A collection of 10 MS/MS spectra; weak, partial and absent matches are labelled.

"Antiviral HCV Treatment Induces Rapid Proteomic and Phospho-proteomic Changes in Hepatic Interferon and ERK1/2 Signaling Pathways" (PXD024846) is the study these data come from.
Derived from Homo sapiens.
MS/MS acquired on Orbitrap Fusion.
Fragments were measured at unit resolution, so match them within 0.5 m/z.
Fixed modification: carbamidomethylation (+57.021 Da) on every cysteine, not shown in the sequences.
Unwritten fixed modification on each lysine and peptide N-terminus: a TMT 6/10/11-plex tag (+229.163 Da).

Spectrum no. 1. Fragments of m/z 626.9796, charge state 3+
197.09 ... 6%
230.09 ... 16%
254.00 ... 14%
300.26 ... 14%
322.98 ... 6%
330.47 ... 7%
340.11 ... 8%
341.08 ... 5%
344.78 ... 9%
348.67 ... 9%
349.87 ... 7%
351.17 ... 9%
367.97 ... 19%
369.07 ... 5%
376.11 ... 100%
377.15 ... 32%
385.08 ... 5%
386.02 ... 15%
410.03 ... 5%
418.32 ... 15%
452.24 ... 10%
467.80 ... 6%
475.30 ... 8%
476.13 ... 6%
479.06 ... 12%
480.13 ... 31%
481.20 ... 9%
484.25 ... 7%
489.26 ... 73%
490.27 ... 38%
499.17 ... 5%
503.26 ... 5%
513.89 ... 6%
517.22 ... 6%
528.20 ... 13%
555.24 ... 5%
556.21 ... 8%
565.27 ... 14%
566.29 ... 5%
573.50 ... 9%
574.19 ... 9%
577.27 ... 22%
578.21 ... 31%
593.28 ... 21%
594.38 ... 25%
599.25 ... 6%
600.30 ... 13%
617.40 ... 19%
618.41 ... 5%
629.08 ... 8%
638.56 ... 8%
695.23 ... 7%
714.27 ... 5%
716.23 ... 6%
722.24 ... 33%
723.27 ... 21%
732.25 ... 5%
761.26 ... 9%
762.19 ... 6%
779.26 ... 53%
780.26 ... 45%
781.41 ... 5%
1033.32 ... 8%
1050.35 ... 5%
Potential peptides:
- SYLEGS(ph)SDNQLK | 55%
- SYLEGSS(ph)DNQLK | 45%
Source protein: Probable ATP-dependent RNA helicase DDX20 (DDX20, Q9UHI6)
Protein positions: 672-683
Species: Homo sapiens
Peak labels for the leading candidate: y1 376.11, y1 isotope 377.15, a2 452.24, b2 480.13, b2 isotope 481.20, y2 489.26, b7++ 517.22, a3 565.27, b3 593.28, p-H3PO4+++ 594.38, y3-H2O 599.25, y3-NH3 600.30, y3 617.40, y3 isotope 618.41, y4-NH3 714.27, b4 722.24, b5-H2O 761.26, b5 779.26, b7 1033.32, b8-H3PO4 1050.35

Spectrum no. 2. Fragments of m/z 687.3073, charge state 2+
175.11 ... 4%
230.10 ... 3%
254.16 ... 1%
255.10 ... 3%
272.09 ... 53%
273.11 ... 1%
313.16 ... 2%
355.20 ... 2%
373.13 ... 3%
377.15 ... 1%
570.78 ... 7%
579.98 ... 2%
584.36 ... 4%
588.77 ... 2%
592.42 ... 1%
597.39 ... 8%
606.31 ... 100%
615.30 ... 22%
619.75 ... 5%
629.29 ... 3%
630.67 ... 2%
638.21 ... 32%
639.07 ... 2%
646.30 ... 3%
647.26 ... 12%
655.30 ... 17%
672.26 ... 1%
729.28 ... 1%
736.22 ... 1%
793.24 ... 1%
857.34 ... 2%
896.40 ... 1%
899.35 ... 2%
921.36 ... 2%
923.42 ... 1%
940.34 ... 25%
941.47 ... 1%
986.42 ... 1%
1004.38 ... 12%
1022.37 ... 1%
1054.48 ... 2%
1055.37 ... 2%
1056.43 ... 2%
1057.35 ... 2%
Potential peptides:
- M(ox)NSTGGQT(ph)PR | 98%
Error: -0.6 ppm
Source protein: Protein IWS1 homolog (IWS1, Q96ST2)
Protein positions: 718-727
Species: Homo sapiens
Peak labels: y1 175.11, y2-NH3 255.10, y2 272.09, y3-H3PO4 355.20, y6-H3PO4 597.39, y9-H3PO4 899.35, b8-H3PO4 1004.38

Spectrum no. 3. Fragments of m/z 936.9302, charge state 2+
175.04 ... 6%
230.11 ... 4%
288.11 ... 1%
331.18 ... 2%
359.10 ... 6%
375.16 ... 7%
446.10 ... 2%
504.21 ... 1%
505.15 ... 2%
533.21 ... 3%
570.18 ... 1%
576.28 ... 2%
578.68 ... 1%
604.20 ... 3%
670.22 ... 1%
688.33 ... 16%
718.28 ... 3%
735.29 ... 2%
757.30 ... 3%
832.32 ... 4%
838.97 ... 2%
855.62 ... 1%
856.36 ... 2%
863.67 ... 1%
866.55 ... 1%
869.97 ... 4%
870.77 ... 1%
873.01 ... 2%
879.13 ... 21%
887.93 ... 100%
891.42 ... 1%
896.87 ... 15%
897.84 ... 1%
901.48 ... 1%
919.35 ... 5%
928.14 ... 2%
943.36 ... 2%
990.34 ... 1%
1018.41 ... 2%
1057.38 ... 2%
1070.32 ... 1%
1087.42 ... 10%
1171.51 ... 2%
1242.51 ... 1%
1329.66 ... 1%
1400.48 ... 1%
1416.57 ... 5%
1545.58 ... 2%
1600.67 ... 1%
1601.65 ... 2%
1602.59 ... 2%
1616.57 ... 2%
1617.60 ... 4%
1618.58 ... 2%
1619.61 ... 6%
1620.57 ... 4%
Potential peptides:
- ESSANNSVS(ph)PSESLR | 98%
Error: -0.4 ppm
Source protein: Transducin-like enhancer protein 3 (TLE3, Q04726)
Protein positions: 195-209
Species: Homo sapiens
Peak labels: y1 175.04, y2 288.11, a1 331.18, b1 359.10, y3 375.16, b2 446.10, y4 504.21, b3 533.21, b4 604.20, y6 688.33, b5 718.28, y7-H3PO4 757.30, b6 832.32, y8-H3PO4 856.36, p-H3PO4++ 887.93, b7 919.35, y9-H3PO4 943.36, b8 1018.41, y10-H3PO4 1057.38, b9-H3PO4 1087.42, y11-H3PO4 1171.51, y12-H3PO4 1242.51, y13-H3PO4 1329.66, b12-H3PO4 1400.48, y14-H3PO4 1416.57, b14-H3PO4 1600.67, b14-H3PO4 isotope 1601.65

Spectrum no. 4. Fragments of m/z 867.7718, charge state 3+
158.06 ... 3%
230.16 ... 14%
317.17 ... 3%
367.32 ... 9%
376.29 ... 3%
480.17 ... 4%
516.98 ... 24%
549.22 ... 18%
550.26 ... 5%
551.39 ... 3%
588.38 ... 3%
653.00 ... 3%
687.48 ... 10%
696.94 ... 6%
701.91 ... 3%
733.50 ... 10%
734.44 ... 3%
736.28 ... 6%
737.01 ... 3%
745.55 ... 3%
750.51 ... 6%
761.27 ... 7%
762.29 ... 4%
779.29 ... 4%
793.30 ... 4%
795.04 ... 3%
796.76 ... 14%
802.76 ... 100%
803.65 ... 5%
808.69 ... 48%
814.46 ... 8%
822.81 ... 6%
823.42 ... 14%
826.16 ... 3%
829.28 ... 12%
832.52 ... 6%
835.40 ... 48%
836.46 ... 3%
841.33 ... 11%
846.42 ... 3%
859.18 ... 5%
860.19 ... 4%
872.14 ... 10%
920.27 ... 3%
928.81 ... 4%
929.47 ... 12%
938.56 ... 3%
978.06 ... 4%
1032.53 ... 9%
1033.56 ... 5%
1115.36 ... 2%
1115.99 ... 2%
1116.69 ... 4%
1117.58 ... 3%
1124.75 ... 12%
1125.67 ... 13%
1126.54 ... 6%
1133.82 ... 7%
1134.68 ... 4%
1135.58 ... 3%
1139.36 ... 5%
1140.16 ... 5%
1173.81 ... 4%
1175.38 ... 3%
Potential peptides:
- SYS(ph)PDGKES(ph)PSDKK | 99%
Error: -0.5 ppm
Source protein: Matrin-3 (MATR3, P43243)
Protein positions: 596-609
Species: Homo sapiens
Peak labels: b1 317.17, y2++ 367.32, y1 376.29, b2 480.17, y5++ 516.98, b3-H3PO4 549.22, b3-H3PO4 isotope 550.26, b7-H3PO4++ 588.38, b8-H3PO4++ 653.00, b8++ 701.91, y2 733.50, y2 isotope 734.44, b9-H3PO4++ 736.28, b5-H3PO4 761.27, b5-H3PO4 isotope 762.29, y9-H3PO4++ 823.42, p-H3PO4+++ 835.40, b5-H2O 841.33, y9++ 872.14, y10++ 929.47, y11++ 978.06, y5 1032.53, y5 isotope 1033.56

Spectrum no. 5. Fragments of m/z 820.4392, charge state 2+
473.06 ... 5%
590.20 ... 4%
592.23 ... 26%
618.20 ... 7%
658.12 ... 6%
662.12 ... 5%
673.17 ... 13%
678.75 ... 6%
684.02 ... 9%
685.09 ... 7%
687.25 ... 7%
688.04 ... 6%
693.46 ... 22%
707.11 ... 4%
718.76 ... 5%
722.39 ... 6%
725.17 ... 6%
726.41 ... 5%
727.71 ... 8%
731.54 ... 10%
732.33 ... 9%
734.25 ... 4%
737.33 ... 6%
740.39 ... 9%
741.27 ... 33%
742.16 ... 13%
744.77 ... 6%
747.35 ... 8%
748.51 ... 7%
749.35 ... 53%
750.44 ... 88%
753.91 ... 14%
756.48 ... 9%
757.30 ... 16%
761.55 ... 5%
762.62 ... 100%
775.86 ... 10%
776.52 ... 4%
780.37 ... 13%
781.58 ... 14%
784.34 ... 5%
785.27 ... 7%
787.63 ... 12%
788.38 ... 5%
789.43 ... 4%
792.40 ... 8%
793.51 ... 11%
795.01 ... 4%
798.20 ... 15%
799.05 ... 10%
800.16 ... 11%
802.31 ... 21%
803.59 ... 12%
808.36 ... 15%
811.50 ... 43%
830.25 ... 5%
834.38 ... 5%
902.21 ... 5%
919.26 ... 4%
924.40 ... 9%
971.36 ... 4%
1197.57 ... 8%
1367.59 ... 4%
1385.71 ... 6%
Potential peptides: not identified

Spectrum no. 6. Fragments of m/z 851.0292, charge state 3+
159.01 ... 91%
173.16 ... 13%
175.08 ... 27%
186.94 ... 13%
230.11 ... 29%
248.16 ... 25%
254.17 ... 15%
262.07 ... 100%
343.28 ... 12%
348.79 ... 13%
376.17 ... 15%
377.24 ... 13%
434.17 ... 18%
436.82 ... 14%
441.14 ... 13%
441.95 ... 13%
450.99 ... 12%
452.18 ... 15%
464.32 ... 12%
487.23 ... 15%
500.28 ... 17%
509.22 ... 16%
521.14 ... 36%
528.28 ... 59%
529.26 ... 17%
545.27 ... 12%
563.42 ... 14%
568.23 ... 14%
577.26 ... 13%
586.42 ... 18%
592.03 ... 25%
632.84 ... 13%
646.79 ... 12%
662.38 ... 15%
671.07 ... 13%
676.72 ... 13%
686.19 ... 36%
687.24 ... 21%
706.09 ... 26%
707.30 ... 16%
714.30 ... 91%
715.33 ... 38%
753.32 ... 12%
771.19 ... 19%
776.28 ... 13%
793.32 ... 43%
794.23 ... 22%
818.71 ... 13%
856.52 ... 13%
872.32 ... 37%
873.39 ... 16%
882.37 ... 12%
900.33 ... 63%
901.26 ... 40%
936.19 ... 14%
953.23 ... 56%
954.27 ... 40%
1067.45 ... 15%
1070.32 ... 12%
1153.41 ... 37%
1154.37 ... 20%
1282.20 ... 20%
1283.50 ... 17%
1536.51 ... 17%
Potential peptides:
- GPGSWWT(ph)STESLCSNASGDSR | 45%
- GPGSWWTS(ph)TESLCSNASGDSR | 45%
- GPGSWWTST(ph)ESLCSNASGDSR | 5%
Source protein: KN motif and ankyrin repeat domain-containing protein 2 (KANK2, Q63ZY3)
Protein positions: 76-96
Species: Homo sapiens
Peak labels for the leading candidate: Imm-W 159.01, y1 175.08, y2 262.07, y4 434.17, b3 441.14, a4 500.28, y5 521.14, b4 528.28, b4 isotope 529.26, y11-H2O++ 568.23, y11++ 577.26, y6 592.03, y12-H2O++ 632.84, y7 706.09, b5 714.30, b5 isotope 715.33, y8-NH3 776.28, y8 793.32, y8 isotope 794.23, p-H3PO4+++ 818.71, b6-H2O 882.37, b6 900.33, b6 isotope 901.26, y9-NH3 936.19, y9 953.23, y9 isotope 954.27, b8-H3PO4 1070.32, y11 1153.41, y11 isotope 1154.37

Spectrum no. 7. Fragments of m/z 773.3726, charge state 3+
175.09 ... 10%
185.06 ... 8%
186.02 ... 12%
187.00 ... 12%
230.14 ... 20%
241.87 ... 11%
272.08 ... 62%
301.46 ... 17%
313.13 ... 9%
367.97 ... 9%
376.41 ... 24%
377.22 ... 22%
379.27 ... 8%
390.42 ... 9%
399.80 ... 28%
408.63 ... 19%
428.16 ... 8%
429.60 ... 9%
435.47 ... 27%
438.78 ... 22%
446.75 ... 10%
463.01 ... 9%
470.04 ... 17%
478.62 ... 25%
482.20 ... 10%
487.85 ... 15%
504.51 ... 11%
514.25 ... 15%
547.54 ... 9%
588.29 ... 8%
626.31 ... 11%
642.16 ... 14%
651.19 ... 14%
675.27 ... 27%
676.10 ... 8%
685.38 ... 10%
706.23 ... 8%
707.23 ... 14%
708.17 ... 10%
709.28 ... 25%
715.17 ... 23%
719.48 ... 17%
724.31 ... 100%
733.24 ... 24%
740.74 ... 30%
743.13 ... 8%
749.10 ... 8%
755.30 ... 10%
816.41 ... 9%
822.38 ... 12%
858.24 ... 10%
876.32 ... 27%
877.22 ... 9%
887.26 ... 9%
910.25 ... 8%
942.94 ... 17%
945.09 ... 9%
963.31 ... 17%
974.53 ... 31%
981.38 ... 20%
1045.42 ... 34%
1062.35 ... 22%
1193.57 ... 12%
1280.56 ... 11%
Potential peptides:
- M(ox)PQLTASAIVSPHGDES(ph)PR | 98%
Error: -0.7 ppm
Source protein: TAF6-like RNA polymerase II p300/CBP-associated factor-associated factor 65 kDa subunit 6L (TAF6L, Q9Y6J9)
Protein positions: 485-503
Species: Homo sapiens
Peak labels: y1 175.09, y2 272.08, y9-H3PO4++ 482.20, y8++ or b7++ 487.85, y11-H3PO4++ 588.29, b4 715.17, p-H3PO4+++ 740.74, b5 816.41, y8-H3PO4 or b15++ 876.32, b6 887.26, b7 or y8 974.53, b8 1045.42

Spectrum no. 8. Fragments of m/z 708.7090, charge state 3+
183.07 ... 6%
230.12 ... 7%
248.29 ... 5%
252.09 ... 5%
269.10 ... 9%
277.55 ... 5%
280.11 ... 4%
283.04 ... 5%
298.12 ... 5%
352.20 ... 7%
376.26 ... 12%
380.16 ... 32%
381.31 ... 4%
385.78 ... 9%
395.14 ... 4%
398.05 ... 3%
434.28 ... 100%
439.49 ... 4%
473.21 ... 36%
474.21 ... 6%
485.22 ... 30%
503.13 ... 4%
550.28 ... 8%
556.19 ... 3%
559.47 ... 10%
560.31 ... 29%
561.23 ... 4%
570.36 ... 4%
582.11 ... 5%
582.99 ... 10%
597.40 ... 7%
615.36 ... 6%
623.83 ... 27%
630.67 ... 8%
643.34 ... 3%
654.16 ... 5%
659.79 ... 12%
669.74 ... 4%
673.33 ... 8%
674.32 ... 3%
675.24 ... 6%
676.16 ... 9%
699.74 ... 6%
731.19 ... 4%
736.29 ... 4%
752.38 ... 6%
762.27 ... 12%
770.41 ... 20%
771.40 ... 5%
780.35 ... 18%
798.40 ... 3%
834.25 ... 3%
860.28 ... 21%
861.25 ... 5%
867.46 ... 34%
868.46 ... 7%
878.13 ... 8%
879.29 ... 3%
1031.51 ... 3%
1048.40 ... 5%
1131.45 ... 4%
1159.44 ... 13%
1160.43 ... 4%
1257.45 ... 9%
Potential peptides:
- GES(ph)PPTPPGQPPISPK | 90%
- GESPPT(ph)PPGQPPISPK | 5%
Error: -0.8 ppm
Source protein: Phosphatidylinositol 3,4,5-trisphosphate 5-phosphatase 1 (INPP5D, Q92835)
Protein positions: 958-973
Species: Homo sapiens
Peak labels for the leading candidate: y1 376.26, y5++ 385.78, b2-H2O 398.05, y6++ 434.28, y2 473.21, y2 isotope 474.21, b3-H3PO4 485.22, b9-H2O++ 556.19, y3 560.31, y3 isotope 561.23, b4-H3PO4 582.11, b3 582.99, y10++ 623.83, y4 673.33, p-H3PO4+++ 676.16, y5-H2O 752.38, y13-H2O++ 762.27, y5 770.41, b6-H3PO4 780.35, b6-H2O 860.28, b6-H2O isotope 861.25, y6 867.46, y6 isotope 868.46, b9-H3PO4 1031.51, b10-H3PO4 1159.44, b10-H3PO4 isotope 1160.43, b10 1257.45

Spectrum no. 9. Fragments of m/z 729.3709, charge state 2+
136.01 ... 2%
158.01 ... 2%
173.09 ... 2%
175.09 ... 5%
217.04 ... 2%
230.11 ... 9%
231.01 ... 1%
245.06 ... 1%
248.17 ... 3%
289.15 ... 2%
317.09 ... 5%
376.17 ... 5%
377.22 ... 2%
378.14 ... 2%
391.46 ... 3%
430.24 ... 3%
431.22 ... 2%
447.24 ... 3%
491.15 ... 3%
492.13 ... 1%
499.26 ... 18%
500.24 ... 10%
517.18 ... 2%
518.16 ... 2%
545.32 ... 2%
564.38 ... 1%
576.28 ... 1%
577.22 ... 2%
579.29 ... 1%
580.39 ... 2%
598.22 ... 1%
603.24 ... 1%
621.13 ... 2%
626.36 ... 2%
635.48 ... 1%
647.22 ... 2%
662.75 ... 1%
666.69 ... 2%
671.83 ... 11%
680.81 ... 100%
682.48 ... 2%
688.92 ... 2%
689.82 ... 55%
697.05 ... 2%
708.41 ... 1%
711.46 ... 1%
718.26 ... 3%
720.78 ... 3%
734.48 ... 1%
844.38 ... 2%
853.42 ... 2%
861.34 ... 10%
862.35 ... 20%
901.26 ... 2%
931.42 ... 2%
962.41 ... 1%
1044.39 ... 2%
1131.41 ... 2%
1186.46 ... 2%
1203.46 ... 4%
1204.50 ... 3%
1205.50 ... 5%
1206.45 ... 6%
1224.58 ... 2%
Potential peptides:
- SLS(ph)PGGAALGYR | 90%
Error: -0.4 ppm
Source protein: RNA-binding protein 15 (RBM15, Q96T37)
Protein positions: 292-303
Species: Homo sapiens
Peak labels: Imm-Y 136.01, y1 175.09, b1 317.09, y3-NH3 378.14, b2 430.24, y4-NH3 491.15, y4-NH3 isotope 492.13, b3-H3PO4 499.26, p-H3PO4++ 680.81, y9 or b7-H2O 861.34, b7-NH3 862.35

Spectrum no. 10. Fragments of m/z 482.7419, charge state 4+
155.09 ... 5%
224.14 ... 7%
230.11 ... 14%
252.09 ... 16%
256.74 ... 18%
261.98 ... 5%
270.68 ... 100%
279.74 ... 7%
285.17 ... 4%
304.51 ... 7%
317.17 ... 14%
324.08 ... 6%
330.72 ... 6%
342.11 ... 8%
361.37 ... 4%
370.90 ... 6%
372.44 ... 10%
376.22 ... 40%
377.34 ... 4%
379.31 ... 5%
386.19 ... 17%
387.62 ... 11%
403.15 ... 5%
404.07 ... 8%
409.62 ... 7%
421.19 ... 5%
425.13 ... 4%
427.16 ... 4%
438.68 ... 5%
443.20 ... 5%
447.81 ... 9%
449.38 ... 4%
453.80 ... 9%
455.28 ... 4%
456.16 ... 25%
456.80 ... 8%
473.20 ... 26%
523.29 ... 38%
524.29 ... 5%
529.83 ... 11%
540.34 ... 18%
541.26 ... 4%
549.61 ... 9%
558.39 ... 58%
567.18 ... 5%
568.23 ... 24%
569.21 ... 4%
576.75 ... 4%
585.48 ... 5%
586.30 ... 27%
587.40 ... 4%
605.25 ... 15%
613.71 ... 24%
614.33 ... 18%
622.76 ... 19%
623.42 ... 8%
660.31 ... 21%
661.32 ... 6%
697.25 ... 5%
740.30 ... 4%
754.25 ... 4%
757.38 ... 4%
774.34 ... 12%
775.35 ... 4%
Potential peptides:
- SSS(ph)LEGFHNHFK | 60%
- SS(ph)SLEGFHNHFK | 30%
- S(ph)SSLEGFHNHFK | 5%
Source protein: GRB2-associated-binding protein 1 (GAB1, Q13480)
Protein positions: 417-428
Species: Homo sapiens
Peak labels for the leading candidate: b1 317.17, y1 376.22, y1 isotope 377.34, b2-H2O 386.19, b2 404.07, y5++ 456.16, b3-H3PO4 473.20, y2 523.29, y2 isotope 524.29, y6++ 529.83, y7++ 558.39, b4-H3PO4 586.30, b4-H3PO4 isotope 587.40, y8++ 622.76, y3 660.31, y3 isotope 661.32, y4 774.34, y4 isotope 775.35